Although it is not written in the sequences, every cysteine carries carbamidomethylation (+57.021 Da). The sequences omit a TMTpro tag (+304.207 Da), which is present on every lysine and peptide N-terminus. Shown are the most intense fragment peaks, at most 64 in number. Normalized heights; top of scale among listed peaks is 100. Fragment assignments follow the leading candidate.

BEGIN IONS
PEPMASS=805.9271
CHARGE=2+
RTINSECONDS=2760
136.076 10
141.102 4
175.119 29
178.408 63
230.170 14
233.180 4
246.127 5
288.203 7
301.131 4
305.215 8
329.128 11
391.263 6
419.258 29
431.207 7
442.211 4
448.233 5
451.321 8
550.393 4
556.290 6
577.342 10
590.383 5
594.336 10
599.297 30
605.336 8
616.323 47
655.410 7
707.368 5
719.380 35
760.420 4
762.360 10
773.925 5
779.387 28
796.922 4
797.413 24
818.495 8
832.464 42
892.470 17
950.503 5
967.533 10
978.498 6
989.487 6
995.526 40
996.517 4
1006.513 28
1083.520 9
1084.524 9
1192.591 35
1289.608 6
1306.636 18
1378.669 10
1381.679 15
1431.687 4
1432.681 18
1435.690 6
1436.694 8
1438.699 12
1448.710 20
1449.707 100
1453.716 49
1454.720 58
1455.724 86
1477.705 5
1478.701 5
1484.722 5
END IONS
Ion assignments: [(175.119, "y1"), (288.203, "y2"), (448.233, "y3"), (616.323, "y5"), (779.387, "y6"), (892.470, "y7"), (1006.513, "y8"), (1192.591, "y9"), (419.258, "b1"), (605.336, "b2"), (719.380, "b3"), (832.464, "b4"), (995.526, "b5"), (431.207, "y3-NH3"), (599.297, "y5-NH3"), (762.360, "y6-NH3"), (989.487, "y8-NH3"), (978.498, "b5-NH3"), (391.263, "a1"), (577.342, "a2"), (967.533, "a5"), (796.922, "p-H2O 2+"), (797.413, "p-NH3 2+"), (301.131, "int WN"), (329.128, "int PAC"), (442.211, "int PACL"), (136.076, "imm. Y"), (305.215, "intact tag")]
Putative IDs:
#1 NWNLYPACLR | 99%
Formula: C67[13C]7H112N18[15N]2O18S | Calculated mass: 1609.8360 Da | Explained intensity: 45% | Species: Homo sapiens | Observed mass: 1609.840 Da | Stretches of unproven order: P6-A7

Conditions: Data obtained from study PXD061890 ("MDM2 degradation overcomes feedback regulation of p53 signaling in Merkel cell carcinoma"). This one is from Homo sapiens. Proteolysis was carried out with trypsin. The spectra come from Orbitrap Fusion Lumos, and fragmentation was by HCD.